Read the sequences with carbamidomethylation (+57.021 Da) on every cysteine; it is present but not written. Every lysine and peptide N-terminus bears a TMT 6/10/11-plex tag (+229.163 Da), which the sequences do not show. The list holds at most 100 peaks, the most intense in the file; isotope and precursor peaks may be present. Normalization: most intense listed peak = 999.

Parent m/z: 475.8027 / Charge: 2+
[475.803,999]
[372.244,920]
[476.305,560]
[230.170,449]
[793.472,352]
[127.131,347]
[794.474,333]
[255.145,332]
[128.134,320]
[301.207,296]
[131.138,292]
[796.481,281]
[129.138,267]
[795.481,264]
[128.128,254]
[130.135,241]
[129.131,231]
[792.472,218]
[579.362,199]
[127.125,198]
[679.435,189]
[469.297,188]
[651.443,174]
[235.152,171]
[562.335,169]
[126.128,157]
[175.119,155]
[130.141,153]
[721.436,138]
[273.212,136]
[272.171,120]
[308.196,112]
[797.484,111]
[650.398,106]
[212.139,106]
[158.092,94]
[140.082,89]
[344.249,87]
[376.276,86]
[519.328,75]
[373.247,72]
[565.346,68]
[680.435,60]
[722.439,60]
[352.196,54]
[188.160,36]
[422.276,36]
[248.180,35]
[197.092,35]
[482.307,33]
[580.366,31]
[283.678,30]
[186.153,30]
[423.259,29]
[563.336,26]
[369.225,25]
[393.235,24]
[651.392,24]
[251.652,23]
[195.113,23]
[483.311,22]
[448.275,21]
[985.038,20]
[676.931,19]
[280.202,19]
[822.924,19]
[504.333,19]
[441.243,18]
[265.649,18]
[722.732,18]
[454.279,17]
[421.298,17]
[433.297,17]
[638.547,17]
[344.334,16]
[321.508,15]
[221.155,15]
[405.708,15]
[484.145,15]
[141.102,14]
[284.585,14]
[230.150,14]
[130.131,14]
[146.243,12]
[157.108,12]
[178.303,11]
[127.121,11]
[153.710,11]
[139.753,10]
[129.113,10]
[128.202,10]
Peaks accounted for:
175.119: y1 +R
272.171: y2 +P
482.307: y4 +PL
579.362: y5 +P
650.398: y6 +A
301.207: b1 +A
372.244: b2 +A
469.297: b3 +P
679.435: b5 +PL
157.108: y1-H2O
158.092: y1-NH3
255.145: y2-NH3
562.335: y5-NH3
273.212: a1
344.249: a2
651.443: a5
475.803: parent²⁺
195.113: internal PP
308.196: internal PPL
129.113: immonium R
230.170: cleaved tag
126.128: reporter ion
127.121: reporter ion
127.125: reporter ion
127.131: reporter ion
128.128: reporter ion
128.134: reporter ion
129.131: reporter ion
129.138: reporter ion
130.131: reporter ion
130.135: reporter ion
130.141: reporter ion
131.138: reporter ion
373.247: b2 13C
476.305: parent²⁺ 13C
483.311: y4 13C
563.336: y5-NH3 13C
580.366: y5 13C
680.435: b5 13C
First choice: AAPPLPR (prob. 98%)
Mods: only the fixed ones
Elemental formula: C41[13C]4H76N11[15N]O10
Error: -0.4 ppm
Intensity explained: 72%
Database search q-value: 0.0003

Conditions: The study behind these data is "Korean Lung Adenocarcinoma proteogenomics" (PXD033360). In terms of species, the sample is from Homo sapiens. The sample: material: lung tissue; clinical group: never-smoker lung adenocarcinoma without EGFR or ALK alteration; extract: tryptic peptides, high-pH reversed-phase fraction, global proteome; fraction: 19. The digestion used trypsin. The spectra come from Q Exactive, and fragmentation was by HCD.